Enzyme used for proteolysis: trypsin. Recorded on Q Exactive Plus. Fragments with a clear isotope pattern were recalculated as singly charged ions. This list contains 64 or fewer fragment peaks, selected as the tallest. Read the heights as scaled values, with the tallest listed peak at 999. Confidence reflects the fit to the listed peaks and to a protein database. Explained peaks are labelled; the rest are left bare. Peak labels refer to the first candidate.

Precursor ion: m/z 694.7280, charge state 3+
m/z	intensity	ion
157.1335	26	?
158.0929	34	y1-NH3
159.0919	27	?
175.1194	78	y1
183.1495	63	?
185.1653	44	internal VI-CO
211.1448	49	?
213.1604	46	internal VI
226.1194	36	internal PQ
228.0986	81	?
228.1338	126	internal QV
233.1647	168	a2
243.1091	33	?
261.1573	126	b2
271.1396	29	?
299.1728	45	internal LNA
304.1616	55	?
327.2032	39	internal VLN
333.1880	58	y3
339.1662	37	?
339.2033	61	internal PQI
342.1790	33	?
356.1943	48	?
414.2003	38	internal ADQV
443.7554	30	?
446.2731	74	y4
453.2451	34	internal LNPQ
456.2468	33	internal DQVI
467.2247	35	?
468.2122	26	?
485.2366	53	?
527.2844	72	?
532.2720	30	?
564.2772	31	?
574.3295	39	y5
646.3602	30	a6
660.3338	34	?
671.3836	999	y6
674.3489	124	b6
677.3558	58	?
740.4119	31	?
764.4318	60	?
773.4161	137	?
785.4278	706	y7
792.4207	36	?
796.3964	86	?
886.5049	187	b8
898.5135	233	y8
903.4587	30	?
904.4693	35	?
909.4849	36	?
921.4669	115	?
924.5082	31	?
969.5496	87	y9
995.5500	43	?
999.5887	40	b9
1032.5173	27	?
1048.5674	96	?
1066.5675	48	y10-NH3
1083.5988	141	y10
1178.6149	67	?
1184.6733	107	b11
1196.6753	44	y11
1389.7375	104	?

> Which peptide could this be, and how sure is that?
FLADQVIVLNALNPQIASR - 0.98

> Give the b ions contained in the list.
b2, b6, b8, b9 and b11.

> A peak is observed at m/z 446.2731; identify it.
Ion: y4. m/z: 446.2731. Corresponds to the last 4 residues (IASR), charge 1+.

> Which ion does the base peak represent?
The identity of the m/z 671.3836 peak is y6: the last 6 residues (PQIASR), charge 1+.

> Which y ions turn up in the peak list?
y1, y3, y4, y5, y6, y7, y8, y9, y10 and y11.